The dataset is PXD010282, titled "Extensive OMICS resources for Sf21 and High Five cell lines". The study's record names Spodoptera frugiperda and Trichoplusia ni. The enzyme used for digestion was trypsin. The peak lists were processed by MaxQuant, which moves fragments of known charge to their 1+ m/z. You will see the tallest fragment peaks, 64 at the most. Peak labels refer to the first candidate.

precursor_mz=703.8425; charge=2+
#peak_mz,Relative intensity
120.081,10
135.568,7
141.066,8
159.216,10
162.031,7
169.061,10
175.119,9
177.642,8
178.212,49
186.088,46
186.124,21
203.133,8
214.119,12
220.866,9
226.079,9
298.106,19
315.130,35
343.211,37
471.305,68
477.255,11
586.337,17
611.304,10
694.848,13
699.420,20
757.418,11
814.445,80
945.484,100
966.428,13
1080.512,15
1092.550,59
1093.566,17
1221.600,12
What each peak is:
y1 +R	175.119
y3 +PA	343.211
y4 +K	471.305
y5 +D	586.337
y6 +L	699.420
y7 +D	814.445
y8 +M	945.484
y9 +F	1092.550
y10 +E	1221.600
y10 2+	611.304
b2 +AN	186.088
b3 +E	315.130
b2-NH3	169.061
b3-NH3	298.106
parent-H2O 2+	694.848
immonium F	120.081
Top hit: ANEFMDLDKPAR
ID confidence: 0.99
Molecular formula: C60H95N17O20S
Calculated mass: 1405.6660 Da
Explained intensity: 72%
Bonds covered: 9 of 11
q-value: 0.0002
Measured neutral mass: 1405.670 Da